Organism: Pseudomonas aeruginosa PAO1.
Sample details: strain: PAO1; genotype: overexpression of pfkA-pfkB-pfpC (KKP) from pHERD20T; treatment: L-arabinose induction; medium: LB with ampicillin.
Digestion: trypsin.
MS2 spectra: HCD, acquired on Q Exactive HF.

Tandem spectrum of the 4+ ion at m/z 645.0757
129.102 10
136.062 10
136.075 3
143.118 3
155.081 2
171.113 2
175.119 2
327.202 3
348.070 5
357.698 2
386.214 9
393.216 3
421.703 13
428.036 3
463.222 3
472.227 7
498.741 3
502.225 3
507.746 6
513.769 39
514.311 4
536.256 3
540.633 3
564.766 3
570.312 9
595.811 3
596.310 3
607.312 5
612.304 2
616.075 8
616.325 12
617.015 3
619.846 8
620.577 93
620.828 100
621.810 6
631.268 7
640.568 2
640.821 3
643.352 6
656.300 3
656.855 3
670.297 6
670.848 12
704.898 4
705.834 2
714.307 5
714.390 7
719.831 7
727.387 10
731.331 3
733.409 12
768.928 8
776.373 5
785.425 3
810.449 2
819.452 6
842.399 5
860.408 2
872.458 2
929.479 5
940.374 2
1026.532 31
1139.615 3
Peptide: RSEEET(ph)KTAGGIVLPGSAAEKPNR
Chance of being right: 0.98
Competing matches: none in contention
Formula: C104H178N33O41P; Theoretical neutral mass: 2576.2596 Da; Precursor mass error: +5.5 ppm; Cleavages seen: 17 of 23; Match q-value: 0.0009; Order not fixed by the main ion series: R1-E4, T6-K7, G11-I12, P22-N23
Peak labels: 620.83 (prec-98^4 isotope), 620.58 (prec-98^4), 513.77 (y10^2), 1026.53 (y10), 421.70 (b7-98^2), 670.85 (b13-98^2), 733.41 (y15^2), 727.39 (b14-98^2), 570.31 (y11^2), 386.21 (y3), 768.93 (y16^2), 619.85 (y12^2), 714.39 (y6), 719.83 (b13^2), 631.27 (b5), 472.23 (b8-98^2), 819.45 (y17^2), 507.75 (b9-98^2), 670.30 (b12^2), 643.35 (y5), 714.31 (b6-98), 776.37 (b14^2), 929.48 (y9), 842.40 (b7-98), 704.90 (y14^2), 514.31 (y4), 143.12 (GI-28 internal), 536.26 (b10-98^2), 1139.62 (y11), 327.20 (GGIV internal), 785.43 (y7), 564.77 (b11-98^2), 640.82 (prec-17^4), 502.23 (b4), 393.22 (y7^2), 155.08 (PG internal), 872.46 (y8), 940.37 (b7), 810.45 (y17-18^2), 171.11 (GI internal), 175.12 (y1), 640.57 (prec-18^4), 357.70 (y6^2)